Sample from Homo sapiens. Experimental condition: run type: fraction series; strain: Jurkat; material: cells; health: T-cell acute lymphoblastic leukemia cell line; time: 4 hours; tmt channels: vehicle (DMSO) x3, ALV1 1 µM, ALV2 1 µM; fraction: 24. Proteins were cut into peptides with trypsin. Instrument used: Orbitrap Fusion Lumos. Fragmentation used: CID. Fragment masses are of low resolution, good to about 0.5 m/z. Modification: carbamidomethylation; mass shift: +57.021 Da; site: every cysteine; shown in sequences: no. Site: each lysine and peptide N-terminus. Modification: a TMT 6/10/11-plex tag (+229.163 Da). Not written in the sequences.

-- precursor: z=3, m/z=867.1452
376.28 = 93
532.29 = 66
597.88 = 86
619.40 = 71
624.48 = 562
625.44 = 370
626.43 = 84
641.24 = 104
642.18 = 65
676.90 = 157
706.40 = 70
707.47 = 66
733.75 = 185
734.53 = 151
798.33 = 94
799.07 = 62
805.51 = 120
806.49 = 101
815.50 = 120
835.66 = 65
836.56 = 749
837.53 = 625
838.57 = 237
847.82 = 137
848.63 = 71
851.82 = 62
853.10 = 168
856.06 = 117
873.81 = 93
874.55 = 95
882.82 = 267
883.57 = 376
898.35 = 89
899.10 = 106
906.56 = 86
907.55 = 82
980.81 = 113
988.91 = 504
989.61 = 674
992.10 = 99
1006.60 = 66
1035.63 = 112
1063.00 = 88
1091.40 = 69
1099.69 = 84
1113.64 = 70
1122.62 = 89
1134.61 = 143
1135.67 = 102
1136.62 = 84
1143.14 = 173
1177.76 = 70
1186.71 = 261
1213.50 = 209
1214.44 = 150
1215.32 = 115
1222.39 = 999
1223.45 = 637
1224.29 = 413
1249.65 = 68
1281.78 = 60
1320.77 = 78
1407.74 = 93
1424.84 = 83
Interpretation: SSQSSVTVENASKPDFTK
Chance of being right: 0.99
Other contenders: none
Modifications: only the fixed ones
Calculated mass: 2598.4109 Da
Backbone bonds with an ion: 10 of 17
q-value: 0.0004
Protein match: Zinc finger protein 280C (ZNF280C, Q8ND82)
Protein positions: 114-131
Species: Homo sapiens
Neutral mass: 2598.414 Da
Order taken from the database: S1-Q3, N10-A11, S12-K13, P14-D15, F16-K18
Fragment annotation:
376.28	y1+ or a2+
532.29	b3+
619.40	b4+
624.48	y3+
641.24	y7++
706.40	b5+
733.75	y9++
798.33	y10++
805.51	b6+
836.56	y5+
847.82	y11++
873.81	b13-H2O++
882.82	b13++
898.35	y12++
906.56	b7+
988.91	b15++
1134.61	b9+
1135.67	b9+ isotope